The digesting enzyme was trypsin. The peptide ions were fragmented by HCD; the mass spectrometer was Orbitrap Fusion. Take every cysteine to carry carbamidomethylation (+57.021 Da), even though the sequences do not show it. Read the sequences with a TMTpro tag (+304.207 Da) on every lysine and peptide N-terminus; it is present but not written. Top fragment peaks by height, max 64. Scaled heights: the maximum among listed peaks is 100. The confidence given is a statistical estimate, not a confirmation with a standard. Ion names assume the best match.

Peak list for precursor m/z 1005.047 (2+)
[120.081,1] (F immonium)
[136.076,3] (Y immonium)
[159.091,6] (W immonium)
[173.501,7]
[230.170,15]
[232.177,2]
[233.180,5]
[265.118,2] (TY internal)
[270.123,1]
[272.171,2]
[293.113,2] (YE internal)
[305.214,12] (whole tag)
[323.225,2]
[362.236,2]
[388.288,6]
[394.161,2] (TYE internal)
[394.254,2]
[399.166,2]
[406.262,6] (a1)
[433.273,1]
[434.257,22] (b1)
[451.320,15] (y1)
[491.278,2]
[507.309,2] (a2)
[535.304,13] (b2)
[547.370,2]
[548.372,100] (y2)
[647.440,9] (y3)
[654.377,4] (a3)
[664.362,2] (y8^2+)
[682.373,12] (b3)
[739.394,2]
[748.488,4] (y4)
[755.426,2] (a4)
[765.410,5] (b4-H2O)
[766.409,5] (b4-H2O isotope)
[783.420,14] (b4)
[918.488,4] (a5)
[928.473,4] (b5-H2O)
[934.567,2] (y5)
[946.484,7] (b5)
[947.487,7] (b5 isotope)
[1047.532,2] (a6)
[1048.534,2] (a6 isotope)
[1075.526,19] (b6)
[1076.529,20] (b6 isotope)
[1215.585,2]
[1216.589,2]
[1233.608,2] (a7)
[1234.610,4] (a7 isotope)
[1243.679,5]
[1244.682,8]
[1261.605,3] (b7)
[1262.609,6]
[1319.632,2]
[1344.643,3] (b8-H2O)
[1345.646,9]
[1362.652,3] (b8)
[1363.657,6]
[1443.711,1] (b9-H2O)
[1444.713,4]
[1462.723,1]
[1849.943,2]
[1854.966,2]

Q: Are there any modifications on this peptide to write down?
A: No modifications to list.

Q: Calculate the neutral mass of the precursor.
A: The neutral mass is 2008.079 Da, from (m/z − 1.00728) × 2.

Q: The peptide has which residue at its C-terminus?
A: K = lysine.

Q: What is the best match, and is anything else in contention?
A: ETFTYEWTVPK, high

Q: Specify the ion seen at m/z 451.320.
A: It is y1 at m/z 451.320: the last residue (K), charge 1+.